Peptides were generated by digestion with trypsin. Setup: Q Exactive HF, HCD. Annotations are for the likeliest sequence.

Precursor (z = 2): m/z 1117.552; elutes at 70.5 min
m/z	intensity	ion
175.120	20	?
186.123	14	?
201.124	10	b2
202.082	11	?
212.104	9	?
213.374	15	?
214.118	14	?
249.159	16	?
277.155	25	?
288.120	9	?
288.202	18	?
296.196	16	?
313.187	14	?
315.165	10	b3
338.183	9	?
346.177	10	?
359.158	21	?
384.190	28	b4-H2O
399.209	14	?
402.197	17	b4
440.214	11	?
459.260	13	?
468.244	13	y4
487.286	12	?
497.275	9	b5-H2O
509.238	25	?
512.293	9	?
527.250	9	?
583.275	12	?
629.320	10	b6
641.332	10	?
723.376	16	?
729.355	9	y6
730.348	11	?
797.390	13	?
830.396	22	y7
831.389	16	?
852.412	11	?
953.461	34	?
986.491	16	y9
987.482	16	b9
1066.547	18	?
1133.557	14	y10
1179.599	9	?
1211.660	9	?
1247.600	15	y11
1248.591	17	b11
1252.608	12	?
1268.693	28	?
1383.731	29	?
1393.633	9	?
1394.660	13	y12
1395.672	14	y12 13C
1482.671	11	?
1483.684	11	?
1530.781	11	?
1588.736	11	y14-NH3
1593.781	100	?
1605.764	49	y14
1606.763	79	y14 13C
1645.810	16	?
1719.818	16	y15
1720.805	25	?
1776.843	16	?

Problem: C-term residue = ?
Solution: K = lysine.

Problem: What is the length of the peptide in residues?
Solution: 20 residues.

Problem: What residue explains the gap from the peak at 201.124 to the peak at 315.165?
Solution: For a gap of 114.041, the match is asparagine (N), with residue mass 114.043.

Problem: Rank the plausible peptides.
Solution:
1. LSNSINPNFNFGVTFNASYK (high)

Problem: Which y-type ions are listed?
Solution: y4, y6, y7, y9, y10, y11, y12, y14 and y15.

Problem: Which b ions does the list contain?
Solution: b2, b3, b4, b6, b9 and b11.